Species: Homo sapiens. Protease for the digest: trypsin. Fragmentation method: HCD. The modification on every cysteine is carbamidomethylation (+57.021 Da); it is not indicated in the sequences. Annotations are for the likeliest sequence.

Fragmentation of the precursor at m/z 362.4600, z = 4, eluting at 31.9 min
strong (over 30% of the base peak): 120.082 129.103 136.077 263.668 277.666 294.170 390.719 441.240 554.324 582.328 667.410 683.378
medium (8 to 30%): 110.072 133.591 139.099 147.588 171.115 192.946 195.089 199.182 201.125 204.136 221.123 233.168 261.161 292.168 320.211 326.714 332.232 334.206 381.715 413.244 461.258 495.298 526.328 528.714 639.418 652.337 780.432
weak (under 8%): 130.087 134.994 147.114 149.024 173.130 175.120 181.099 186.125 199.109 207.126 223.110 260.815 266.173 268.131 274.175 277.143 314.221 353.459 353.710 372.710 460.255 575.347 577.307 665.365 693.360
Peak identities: y1 +K at 147.114; y2 +G at 204.136; y3 +K at 332.232; y4 +Y at 495.298; y5 +S at 582.328; y6 +T at 683.378; y7 +P at 780.432; y7++ at 390.719; y7+++ at 260.815; b2 +RH at 294.170; b2++ at 147.588; b3 +F at 441.240; b3++ at 221.123; b4 +L at 554.324; b4++ at 277.666; b5 +I at 667.410; b5++ at 334.206; y1-H2O at 129.103; y1-NH3 at 130.087; y2-H2O at 186.125; y3-H2O at 314.221; y6-H2O at 665.365; y7-H2O++ at 381.715; b2-NH3 at 277.143; a2 at 266.173; a3 at 413.244; a4 at 526.328; a5 at 639.418; int(PT-CO) at 171.115; int(PT-H2O) at 181.099; int(PT) at 199.109; int(FL-CO) at 233.168; int(FL) at 261.161; int(YK) at 292.168; int(PTSYK) at 577.307; immonium H at 110.072; immonium F at 120.082; immonium Y at 136.077
Sequence: RHFLIPTSYKGK
Certainty: 90%
Molecular formula: C68H107N19O16 | Theoretical neutral mass: 1445.8143 Da | Share of listed intensity explained: 80% | Bonds covered: 10 of 11 | Species: Homo sapiens | Observed mass: 1445.811 Da